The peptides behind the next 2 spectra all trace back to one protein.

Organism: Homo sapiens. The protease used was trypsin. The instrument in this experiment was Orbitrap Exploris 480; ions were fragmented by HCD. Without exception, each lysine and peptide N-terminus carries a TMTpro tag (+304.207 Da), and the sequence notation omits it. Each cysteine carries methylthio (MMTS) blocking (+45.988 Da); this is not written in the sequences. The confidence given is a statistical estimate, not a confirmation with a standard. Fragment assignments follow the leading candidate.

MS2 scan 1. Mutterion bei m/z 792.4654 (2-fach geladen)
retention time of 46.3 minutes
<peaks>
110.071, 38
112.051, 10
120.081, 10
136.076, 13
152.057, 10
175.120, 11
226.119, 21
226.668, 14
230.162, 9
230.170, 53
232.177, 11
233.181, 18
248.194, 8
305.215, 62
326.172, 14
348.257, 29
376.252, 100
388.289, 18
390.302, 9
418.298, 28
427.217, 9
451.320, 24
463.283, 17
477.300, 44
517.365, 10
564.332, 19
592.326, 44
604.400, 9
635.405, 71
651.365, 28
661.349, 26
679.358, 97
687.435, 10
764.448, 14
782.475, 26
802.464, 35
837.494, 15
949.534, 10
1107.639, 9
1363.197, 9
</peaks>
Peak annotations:
- 451.320: y1 +K
- 635.405: y3 +PS
- 782.475: y4 +F
- 1107.639: y7 +PLD
- 376.252: b1 +A
- 477.300: b2 +T
- 687.435: b4 +PL
- 802.464: b5 +D
- 949.534: b6 +F
- 348.257: a1
- 326.172: int PLD
- 427.217: int TPLD
- 120.081: Imm-F
- 305.215: intact tag
Potential peptides:
  ATPLDFPSK [secure]

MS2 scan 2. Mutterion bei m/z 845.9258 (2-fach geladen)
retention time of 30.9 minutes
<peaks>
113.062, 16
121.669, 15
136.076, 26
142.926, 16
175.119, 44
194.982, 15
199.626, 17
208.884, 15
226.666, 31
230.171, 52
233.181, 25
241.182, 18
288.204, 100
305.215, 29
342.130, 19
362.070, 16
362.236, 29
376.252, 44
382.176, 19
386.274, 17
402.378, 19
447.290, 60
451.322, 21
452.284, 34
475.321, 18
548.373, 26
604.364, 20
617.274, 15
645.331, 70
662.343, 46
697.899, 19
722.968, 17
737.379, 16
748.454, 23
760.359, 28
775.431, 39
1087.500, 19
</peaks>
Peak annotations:
- 175.119: y1 +R
- 288.204: y2 +L
- 645.331: y5 +QND
- 760.359: y6 +D
- 1087.500: y9 +TPE
- 362.236: b1 +G
- 475.321: b2 +I
- 604.364: b3 +E
- 342.130: int PED
- 305.215: intact tag
Potential peptides:
  GIETPEDQNDLR [secure]

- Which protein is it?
  Splicing factor 1 (SF1, Q15637).

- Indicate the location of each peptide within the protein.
  ATPLDFPSK (7-15), GIETPEDQNDLR (229-240).

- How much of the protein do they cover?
  Together they cover 21 out of 639 residues (3%).